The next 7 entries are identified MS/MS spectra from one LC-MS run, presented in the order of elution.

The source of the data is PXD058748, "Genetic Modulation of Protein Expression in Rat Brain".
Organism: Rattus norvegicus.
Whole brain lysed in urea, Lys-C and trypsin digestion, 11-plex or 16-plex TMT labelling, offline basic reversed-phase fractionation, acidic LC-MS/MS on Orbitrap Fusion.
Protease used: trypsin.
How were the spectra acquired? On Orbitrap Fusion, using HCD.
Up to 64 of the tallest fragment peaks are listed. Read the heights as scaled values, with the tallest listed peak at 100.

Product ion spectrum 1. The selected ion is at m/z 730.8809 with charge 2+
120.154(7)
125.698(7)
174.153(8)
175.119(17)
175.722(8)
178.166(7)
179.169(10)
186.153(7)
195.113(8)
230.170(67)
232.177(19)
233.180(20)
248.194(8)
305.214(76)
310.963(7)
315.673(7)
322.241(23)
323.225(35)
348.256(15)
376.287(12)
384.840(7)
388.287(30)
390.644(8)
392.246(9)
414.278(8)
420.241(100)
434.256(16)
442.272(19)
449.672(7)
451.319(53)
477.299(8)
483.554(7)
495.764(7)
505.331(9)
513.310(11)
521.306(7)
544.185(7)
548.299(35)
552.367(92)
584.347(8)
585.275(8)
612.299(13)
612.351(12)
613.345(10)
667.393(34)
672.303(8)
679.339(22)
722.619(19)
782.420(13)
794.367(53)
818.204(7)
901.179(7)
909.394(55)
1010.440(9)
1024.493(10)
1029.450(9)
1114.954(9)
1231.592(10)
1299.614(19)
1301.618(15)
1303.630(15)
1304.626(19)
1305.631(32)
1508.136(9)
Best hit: (tmtpro)-DQMDDTK(tmtpro)
Est. probability: 99%
Source protein: Membrane-associated guanylate kinase, WW and PDZ domain-containing protein 2 (Magi2, O88382); Taxon: Rattus norvegicus
Ion assignments: 420.241 is b(1); 552.367 is y(2); 305.214 is cleaved tag; 909.394 is b(5); 451.319 is y(1); 794.367 is b(4); 548.299 is b(2); 667.393 is y(3); 679.339 is b(3); 782.420 is y(4); 1024.493 is y(6)-NH3; 1010.440 is b(6); 392.246 is a(1)

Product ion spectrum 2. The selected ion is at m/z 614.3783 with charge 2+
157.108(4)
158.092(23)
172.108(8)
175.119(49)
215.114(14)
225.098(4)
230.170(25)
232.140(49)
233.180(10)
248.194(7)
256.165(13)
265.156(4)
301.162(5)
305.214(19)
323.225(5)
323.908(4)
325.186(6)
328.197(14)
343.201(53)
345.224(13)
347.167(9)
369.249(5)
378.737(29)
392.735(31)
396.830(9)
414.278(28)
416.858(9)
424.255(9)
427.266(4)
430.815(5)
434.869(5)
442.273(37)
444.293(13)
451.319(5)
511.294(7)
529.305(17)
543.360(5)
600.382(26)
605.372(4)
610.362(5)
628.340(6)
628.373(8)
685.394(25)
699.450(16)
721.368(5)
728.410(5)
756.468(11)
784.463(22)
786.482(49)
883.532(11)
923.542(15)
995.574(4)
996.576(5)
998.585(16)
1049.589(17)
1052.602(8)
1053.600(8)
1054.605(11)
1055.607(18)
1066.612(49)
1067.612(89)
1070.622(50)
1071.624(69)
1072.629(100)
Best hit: (tmtpro)-HSVGVVIGR
Est. probability: 99%
Source protein: Far upstream element-binding protein 2 (Khsrp, Q99PF5); Taxon: Rattus norvegicus
Ion assignments: 343.201 is b(4)²⁺; 786.482 is y(8); 232.140 is y(2); 175.119 is y(1); 442.273 is b(1); 392.735 is b(5)²⁺; 414.278 is a(1); 600.382 is y(6); 685.394 is b(4); 158.092 is y(1)-NH3; 784.463 is b(5); 305.214 is cleaved tag; 529.305 is b(2); 699.450 is y(7); 215.114 is y(2)-NH3; 328.197 is y(3)-NH3; 444.293 is y(4); 345.224 is y(3); 256.165 is internal VGV; 883.532 is b(6); 756.468 is a(5); 628.373 is b(3); 511.294 is b(2)-H2O; 543.360 is y(5); 610.362 is b(3)-H2O; 369.249 is internal GVVI; 157.108 is y(1)-H2O; 427.266 is y(4)-NH3; 605.372 is parent-H2O²⁺

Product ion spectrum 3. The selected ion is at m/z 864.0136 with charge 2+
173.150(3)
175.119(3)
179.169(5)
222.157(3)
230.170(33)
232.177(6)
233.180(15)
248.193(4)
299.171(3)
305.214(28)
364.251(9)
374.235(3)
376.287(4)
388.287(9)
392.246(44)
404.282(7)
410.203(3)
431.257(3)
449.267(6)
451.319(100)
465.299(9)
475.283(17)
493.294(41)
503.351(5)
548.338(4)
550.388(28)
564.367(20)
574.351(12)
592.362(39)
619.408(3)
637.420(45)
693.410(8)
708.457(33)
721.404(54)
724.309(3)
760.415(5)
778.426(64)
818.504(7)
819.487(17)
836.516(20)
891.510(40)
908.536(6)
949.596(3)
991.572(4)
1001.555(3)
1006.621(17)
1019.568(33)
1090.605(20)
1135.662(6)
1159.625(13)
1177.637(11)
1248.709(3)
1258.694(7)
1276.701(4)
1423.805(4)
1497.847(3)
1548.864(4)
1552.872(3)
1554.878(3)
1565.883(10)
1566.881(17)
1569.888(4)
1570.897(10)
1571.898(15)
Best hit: (tmtpro)-STVEGIQASVK(tmtpro)
Est. probability: 99%
Source protein: Vinculin (Vcl, P85972); Taxon: Rattus norvegicus
Ion assignments: 451.319 is y(1); 778.426 is b(5); 721.404 is b(4); 637.420 is y(3); 392.246 is b(1); 493.294 is b(2); 891.510 is b(6); 592.362 is b(3); 708.457 is y(4); 1019.568 is b(7); 305.214 is cleaved tag; 550.388 is y(2); 564.367 is a(3); 836.516 is y(5); 1090.605 is b(8); 1006.621 is y(7); 475.283 is b(2)-H2O; 819.487 is y(5)-NH3; 1159.625 is b(9)-H2O; 574.351 is b(3)-H2O; 1177.637 is b(9); 364.251 is a(1); 465.299 is a(2); 693.410 is a(4); 818.504 is y(5)-H2O; 1258.694 is b(10)-H2O; 1135.662 is y(8); 760.415 is b(5)-H2O; 1276.701 is b(10); 991.572 is a(7); 949.596 is y(6); 1001.555 is b(7)-H2O; 299.171 is internal GIQ; 619.408 is y(3)-H2O; 1248.709 is a(10)

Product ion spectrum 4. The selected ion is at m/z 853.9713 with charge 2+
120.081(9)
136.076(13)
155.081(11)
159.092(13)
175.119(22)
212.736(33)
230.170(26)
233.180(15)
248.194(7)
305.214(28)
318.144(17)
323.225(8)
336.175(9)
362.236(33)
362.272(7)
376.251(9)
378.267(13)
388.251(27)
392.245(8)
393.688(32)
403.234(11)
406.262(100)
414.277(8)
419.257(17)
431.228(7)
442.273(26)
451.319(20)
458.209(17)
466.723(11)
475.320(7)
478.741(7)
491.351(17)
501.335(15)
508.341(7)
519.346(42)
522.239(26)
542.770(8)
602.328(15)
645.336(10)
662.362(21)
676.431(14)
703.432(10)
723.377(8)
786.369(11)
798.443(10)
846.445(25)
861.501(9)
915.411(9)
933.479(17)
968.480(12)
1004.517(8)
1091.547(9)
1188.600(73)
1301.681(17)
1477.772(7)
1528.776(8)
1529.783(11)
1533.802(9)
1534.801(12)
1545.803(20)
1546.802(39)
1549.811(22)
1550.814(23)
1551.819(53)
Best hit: (tmtpro)-TLPSASPSPGYLGR
Est. probability: 99%
Source protein: Alpha-1B adrenergic receptor (Adra1b, P15823); Taxon: Rattus norvegicus
Ion assignments: 406.262 is b(1); 1188.600 is y(12); 519.346 is b(2); 305.214 is cleaved tag; 846.445 is y(8); 175.119 is y(1); 662.362 is y(6); 1301.681 is y(13); 318.144 is internal PGY; 933.479 is y(9); 491.351 is a(2); 501.335 is b(2)-H2O; 136.076 is immonium Y; 378.267 is a(1); 645.336 is y(6)-NH3; 703.432 is b(4); 861.501 is b(6); 1091.547 is y(11); 1004.517 is y(10); 431.228 is internal PGYL

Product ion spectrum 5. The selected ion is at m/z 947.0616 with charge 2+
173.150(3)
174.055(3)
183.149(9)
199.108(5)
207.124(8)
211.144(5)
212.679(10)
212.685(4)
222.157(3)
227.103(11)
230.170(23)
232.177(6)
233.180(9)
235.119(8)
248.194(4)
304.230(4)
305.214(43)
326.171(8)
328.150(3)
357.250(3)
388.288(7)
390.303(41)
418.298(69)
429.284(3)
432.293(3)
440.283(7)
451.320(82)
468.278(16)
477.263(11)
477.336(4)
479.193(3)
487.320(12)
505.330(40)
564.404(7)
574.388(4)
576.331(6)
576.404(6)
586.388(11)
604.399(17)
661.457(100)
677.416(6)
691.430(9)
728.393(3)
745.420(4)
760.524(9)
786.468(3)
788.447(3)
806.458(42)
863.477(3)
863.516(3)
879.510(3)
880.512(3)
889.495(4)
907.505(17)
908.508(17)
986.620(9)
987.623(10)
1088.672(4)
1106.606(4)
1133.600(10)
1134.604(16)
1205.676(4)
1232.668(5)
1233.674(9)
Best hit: (tmtpro)-ISVSDTPEVPIK(tmtpro)
Est. probability: 99%
Source protein: Dual specificity protein phosphatase 15 (Dusp15, B4F7B7); Taxon: Rattus norvegicus
Ion assignments: 661.457 is y(3); 451.320 is y(1); 418.298 is b(1); 305.214 is cleaved tag; 806.458 is b(5); 390.303 is a(1); 505.330 is b(2); 604.399 is b(3); 908.508 is b(6)+i; 907.505 is b(6); 487.320 is b(2)-H2O; 586.388 is b(3)-H2O; 227.103 is internal PE; 1133.600 is b(8); 987.623 is y(6)+i; 183.149 is internal PI-CO; 760.524 is y(4); 691.430 is b(4); 986.620 is y(6); 326.171 is internal PEV; 564.404 is y(2); 576.404 is a(3); 199.108 is internal TP; 211.144 is internal PI; 1232.668 is b(9); 889.495 is b(6)-H2O; 477.336 is a(2); 788.447 is b(5)-H2O; 879.510 is a(6); 328.150 is internal TPE

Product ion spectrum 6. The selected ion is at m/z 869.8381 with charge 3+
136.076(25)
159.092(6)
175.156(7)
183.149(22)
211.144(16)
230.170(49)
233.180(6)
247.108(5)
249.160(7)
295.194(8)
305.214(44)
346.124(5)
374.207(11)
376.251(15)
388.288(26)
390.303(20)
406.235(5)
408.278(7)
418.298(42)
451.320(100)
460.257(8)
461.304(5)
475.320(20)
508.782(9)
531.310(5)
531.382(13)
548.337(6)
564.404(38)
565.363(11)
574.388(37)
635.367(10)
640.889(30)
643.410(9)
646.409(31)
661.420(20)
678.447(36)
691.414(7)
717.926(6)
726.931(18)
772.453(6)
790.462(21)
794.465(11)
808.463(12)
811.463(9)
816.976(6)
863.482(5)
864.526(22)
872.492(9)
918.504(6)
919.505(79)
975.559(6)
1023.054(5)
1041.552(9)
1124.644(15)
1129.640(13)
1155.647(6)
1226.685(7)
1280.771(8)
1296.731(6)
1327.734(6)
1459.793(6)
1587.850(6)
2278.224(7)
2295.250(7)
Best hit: (tmtpro)-LLDK(tmtpro)SDTAYQWNLK(tmtpro)
Est. probability: 99%
Ion assignments: 451.320 is y(1); 305.214 is cleaved tag; 418.298 is b(1); 564.404 is y(2); 678.447 is y(3); 646.409 is b(3); 640.889 is b(6)²⁺; 136.076 is immonium Y; 864.526 is y(4); 390.303 is a(1); 661.420 is y(3)-NH3; 726.931 is b(8)²⁺; 531.382 is b(2); 808.463 is b(9)²⁺; 635.367 is internal DK(tmtpro)S; 872.492 is b(10)²⁺; 1280.771 is b(6); 691.414 is b(7)²⁺; 1226.685 is y(7); 717.926 is b(8)-H2O²⁺; 975.559 is y(5)-NH3; 548.337 is internal DK(tmtpro); 1327.734 is y(8); 159.092 is immonium W; 1155.647 is y(6); 863.482 is b(10)-H2O²⁺

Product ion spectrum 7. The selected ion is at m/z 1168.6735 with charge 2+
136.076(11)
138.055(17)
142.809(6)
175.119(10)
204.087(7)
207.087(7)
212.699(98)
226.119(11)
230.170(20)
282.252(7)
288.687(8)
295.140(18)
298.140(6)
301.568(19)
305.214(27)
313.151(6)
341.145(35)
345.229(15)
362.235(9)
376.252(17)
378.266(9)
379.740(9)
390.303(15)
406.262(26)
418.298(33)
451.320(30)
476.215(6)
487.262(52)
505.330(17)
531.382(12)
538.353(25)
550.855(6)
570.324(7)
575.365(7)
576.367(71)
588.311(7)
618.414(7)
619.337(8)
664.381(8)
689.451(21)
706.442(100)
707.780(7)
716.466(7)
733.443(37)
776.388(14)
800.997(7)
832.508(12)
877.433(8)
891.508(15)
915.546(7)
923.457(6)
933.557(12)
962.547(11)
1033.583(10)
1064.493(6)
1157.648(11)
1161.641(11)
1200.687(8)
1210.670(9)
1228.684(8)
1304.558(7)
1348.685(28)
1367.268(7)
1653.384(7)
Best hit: (tmtpro)-ILSDVTHSAVFGVPASK(tmtpro)
Est. probability: 99%
Ion assignments: 706.442 is y(4); 733.443 is b(4); 418.298 is b(1); 451.320 is y(1); 305.214 is cleaved tag; 538.353 is y(2); 390.303 is a(1); 832.508 is b(5); 531.382 is b(2); 933.557 is b(6); 1157.648 is b(8); 1210.670 is b(9)-H2O; 1200.687 is a(9); 1228.684 is b(9); 664.381 is b(10)²⁺; 915.546 is b(6)-H2O; 570.324 is b(8)-H2O²⁺; 618.414 is b(3)